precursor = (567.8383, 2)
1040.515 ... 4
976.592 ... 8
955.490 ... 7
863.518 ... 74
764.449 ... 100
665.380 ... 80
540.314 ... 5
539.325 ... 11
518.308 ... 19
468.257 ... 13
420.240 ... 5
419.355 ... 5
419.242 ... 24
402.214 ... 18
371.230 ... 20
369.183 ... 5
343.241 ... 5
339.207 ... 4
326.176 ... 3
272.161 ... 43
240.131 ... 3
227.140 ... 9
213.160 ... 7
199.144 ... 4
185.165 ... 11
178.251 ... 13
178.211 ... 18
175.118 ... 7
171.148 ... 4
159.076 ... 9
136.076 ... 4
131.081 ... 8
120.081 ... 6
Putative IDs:
* SAIVVFVPFR	near certain
Mods: none; Formula: C56H87N13O12; Calculated monoisotopic mass: 1133.6597 Da; Precursor mass error: +2.1 ppm; Share of listed intensity explained: 80%; Observed mass: 1133.662 Da; Order not fixed by the main ion series: S1-A2, P8-F9
Peak annotations:
175.118 → y1
419.242 → y3
518.308 → y4
665.380 → y5
764.449 → y6
863.518 → y7
976.592 → y8
159.076 → b2
272.161 → b3
371.230 → b4
402.214 → y3-NH3
131.081 → a2
171.148 → internal-VV-CO
185.165 → internal-IV-CO
199.144 → internal-VV
213.160 → internal-IV
120.081 → imm(F)

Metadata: Organism: Pyropia haitanensis. The sample: material: thalli; treatment: desiccation to 5% relative water content. Digest: trypsin. Spectra from Orbitrap Fusion Lumos, fragmentation method HCD.